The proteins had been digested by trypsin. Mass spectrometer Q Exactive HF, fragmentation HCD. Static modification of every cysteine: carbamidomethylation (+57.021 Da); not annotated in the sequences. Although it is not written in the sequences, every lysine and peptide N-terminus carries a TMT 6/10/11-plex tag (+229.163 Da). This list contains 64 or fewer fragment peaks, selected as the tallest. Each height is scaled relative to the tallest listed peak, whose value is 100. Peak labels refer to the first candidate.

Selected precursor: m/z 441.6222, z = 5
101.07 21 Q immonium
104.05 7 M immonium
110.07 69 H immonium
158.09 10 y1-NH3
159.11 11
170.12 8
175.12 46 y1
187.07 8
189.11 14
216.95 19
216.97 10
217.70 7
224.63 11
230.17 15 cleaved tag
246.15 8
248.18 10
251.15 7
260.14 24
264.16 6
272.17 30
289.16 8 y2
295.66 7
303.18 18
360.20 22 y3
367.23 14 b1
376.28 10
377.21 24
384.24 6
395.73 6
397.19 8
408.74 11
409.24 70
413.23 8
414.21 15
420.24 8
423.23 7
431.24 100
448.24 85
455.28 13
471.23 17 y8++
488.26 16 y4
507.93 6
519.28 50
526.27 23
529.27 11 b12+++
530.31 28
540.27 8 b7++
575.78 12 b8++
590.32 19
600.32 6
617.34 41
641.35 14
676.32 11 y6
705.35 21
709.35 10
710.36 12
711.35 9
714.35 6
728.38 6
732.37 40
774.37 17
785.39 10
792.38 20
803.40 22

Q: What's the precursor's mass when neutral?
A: M = (m/z − 1.00728) × 5 = 2203.075 Da.

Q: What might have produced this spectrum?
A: HLNSHM[Oxidation]NALHQGMQANR
How sure: secure, 99%
Could also be: nothing close

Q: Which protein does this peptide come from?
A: Glucose-6-phosphate 1-dehydrogenase (G6pdx, P05370), residues 120 to 136.